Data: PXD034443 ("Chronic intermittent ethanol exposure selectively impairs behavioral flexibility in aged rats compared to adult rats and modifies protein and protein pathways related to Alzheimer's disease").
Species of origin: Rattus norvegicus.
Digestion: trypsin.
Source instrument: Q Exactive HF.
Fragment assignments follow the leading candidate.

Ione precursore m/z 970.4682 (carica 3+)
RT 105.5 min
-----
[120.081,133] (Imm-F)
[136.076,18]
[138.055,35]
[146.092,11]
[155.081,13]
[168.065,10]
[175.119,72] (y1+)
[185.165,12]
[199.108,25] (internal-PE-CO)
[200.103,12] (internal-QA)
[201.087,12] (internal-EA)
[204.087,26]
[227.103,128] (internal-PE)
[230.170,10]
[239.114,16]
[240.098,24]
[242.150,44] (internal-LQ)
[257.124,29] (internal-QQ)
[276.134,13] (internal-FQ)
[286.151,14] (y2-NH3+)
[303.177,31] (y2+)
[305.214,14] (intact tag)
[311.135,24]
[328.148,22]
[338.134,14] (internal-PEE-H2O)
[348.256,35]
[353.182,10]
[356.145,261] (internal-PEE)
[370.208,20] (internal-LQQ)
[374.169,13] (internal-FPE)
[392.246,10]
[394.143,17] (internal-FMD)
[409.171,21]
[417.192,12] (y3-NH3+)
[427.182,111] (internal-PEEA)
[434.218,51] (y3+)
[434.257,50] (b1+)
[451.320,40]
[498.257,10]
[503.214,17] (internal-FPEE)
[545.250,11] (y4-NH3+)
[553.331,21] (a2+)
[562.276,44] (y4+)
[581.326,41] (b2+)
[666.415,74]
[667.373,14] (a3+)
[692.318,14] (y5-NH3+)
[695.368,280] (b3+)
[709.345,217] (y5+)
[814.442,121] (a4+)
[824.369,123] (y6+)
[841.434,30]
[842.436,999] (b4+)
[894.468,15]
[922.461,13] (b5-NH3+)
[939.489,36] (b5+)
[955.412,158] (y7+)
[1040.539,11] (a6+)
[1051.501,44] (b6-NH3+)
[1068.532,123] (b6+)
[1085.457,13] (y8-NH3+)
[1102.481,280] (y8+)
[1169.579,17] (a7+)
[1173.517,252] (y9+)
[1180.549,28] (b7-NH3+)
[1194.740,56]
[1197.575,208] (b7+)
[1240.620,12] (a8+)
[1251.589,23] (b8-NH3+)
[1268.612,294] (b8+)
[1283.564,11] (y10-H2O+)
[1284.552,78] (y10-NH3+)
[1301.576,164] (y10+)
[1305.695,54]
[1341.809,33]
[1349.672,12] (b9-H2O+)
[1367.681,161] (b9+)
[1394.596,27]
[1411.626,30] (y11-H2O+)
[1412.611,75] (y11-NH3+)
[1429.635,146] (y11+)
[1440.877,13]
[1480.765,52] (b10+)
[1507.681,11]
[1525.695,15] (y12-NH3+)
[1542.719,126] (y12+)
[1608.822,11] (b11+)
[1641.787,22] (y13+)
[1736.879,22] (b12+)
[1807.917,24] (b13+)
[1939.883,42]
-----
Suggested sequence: (+304.21)-EFNFPEEAVLQQAFMDFQMQR
Conf.: 99%
Mods: a TMTpro tag on the N-terminus
Elemental formula: C125[13C]7H194N30[15N]2O38S2
Precursor error: -0.7 ppm
Bonds covered: 20 of 20
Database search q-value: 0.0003
Taxon: Rattus norvegicus
Measured neutral mass: 2908.383 Da
Residues the ladder does not order: none